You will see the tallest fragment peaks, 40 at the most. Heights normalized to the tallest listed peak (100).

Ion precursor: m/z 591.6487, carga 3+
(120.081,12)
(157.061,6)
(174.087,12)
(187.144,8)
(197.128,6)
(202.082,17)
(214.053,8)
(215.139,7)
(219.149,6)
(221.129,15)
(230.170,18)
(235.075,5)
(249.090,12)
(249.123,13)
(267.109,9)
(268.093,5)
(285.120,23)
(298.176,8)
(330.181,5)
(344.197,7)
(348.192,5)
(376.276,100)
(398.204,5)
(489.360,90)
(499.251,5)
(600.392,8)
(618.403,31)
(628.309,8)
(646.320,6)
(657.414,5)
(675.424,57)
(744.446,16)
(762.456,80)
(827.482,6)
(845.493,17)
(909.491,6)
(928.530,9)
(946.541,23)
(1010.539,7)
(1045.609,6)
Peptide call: NSTLTFVTM(+15.99)SGELK(+229.16) (firm, 99%)
Molecular formula: C74[13C]4H130N17[15N]O26S | Precursor mass error: +0.8 ppm | Explained intensity: 90% | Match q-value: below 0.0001 | Stretches of unproven order: N1-S2, T3-V7
What each peak is: 376.276 -> y1 | 489.360 -> y2 | 618.403 -> y3 | 675.424 -> y4 | 762.456 -> y5 | 909.491 -> y6 | 1010.539 -> y7 | 202.082 -> b2 | 600.392 -> y3-H2O | 657.414 -> y4-H2O | 744.446 -> y5-H2O | 845.493 -> y6-CH4SO | 946.541 -> y7-CH4SO | 1045.609 -> y8-CH4SO | 285.120 -> b3-H2O | 398.204 -> b4-H2O | 499.251 -> b5-H2O | 646.320 -> b6-H2O | 174.087 -> a2 | 187.144 -> internal-TL-CO | 197.128 -> internal-TL-H2O | 215.139 -> internal-TL | 221.129 -> internal-TF-CO | 235.075 -> internal-M(+15.99)S | 249.090 -> internal-TM(+15.99) | 249.123 -> internal-TF | 330.181 -> internal-TFV-H2O | 348.192 -> internal-TFV | 120.081 -> immonium F | 230.170 -> intact tag

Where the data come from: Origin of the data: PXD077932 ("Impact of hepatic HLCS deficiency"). Sample: Mus musculus. Conditions of this sample: run type: fraction series; material: liver; genotype: Hlcs floxed; time: 24 h fasted; tmt mix: eGFP-injected control and iCre-injected Hlcs liver knockout; fraction: 14. Proteolysis was carried out with trypsin. The fragmentation method was HCD, and the measurements were made on Orbitrap Fusion Lumos.